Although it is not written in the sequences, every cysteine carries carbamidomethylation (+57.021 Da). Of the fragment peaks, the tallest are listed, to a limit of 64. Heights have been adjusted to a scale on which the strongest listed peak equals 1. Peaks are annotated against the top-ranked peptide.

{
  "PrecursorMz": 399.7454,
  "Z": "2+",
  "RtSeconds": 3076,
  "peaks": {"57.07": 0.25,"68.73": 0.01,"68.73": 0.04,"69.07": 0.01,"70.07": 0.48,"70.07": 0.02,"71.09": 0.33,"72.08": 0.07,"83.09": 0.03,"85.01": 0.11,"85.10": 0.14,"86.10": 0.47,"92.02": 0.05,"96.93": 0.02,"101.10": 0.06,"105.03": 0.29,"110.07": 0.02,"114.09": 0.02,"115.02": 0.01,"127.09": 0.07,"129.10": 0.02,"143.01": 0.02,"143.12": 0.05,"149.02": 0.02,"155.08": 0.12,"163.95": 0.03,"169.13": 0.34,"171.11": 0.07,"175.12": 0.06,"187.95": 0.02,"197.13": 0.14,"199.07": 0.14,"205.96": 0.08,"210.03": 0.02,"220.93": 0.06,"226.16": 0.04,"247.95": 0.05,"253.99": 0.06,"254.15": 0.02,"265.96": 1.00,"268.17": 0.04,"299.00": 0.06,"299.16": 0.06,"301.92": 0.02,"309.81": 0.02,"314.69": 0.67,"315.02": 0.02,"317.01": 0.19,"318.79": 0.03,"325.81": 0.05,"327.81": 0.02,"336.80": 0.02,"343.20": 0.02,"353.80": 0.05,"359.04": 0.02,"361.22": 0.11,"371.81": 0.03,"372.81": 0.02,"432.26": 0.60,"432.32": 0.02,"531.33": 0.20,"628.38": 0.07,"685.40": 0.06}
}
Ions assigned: y1 = 175.12, y3 = 361.22, y4 = 432.26, y5 = 531.33, y6 = 628.38, y6++ = 314.69, y7 = 685.40, y7++ = 343.20, b2 = 171.11, b3 = 268.17, a2 = 143.12, internal GP-CO = 127.09, internal GP = 155.08, internal PV-CO = 169.13, internal PV = 197.13, internal GPV = 254.15, P immonium = 70.07, V immonium = 72.08, L/I immonium = 86.10
Possible identities:
#1 LGPVASVR	high
Modified residues: none
Mass error: +0.4 ppm
Intensity explained: 51%
Cleavages seen: 6 of 7
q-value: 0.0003
Stretches of unproven order: S6-V7

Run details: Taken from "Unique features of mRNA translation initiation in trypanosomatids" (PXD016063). The study covers Leishmania tarentolae and Trypanosoma cruzi strain CL Brener. The study determines the cryo-EM structure of the 43S pre-initiation complex from Trypanosoma cruzi and compares features with mammals. Mass spectrometry identified the protein composition of purified initiation complexes, including a kinetoplastid-specific DDX60-like helicase. Proteins were digested with trypsin. The measurements were made on Q Exactive.